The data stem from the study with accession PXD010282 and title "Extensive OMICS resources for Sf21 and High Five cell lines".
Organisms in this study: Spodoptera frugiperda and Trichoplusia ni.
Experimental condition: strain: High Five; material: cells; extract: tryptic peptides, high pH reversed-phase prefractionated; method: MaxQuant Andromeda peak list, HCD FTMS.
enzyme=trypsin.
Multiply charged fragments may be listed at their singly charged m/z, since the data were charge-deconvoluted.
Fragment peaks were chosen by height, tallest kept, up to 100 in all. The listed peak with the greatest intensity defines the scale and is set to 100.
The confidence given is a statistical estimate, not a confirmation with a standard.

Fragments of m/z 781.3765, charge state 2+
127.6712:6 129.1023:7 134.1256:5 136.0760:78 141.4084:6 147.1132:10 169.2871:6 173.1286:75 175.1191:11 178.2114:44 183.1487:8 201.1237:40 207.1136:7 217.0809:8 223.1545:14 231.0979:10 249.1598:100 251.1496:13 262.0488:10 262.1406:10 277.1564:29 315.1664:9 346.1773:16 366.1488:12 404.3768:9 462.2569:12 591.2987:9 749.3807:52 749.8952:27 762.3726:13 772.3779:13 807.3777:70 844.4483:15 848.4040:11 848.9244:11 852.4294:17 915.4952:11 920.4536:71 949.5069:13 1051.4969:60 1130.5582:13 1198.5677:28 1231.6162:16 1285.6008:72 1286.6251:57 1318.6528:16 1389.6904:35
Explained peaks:
- y1 +K, 147.1132
- y2 +D, 262.1406
- y4 +TV, 462.2569
- y5 +E, 591.2987
- y7 +TD, 807.3777
- y8 +I, 920.4536
- y9 +M, 1051.4969
- y10 +F, 1198.5677
- y11 +S, 1285.6008
- b2 +LY, 277.1564
- y1-H2O, 129.1023
- b3-H2O, 346.1773
- a2, 249.1598
- parent-H2O²⁺, 772.3779
- internal-TV-CO, 173.1286
- internal-TV, 201.1237
- internal-TD, 217.0809
- internal-ET, 231.0979
- internal-SFM, 366.1488
- imm(Y), 136.0760
Sequence: LYSFMITDETVDK, almost certain, 99%
Modifications: none
Formula: C70H108N14O24S
Error: +0.2 ppm
Explained intensity: 62%
Bond coverage: 9 of 12
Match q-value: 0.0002
Taxon: Trichoplusia ni
Observed mass: 1560.738 Da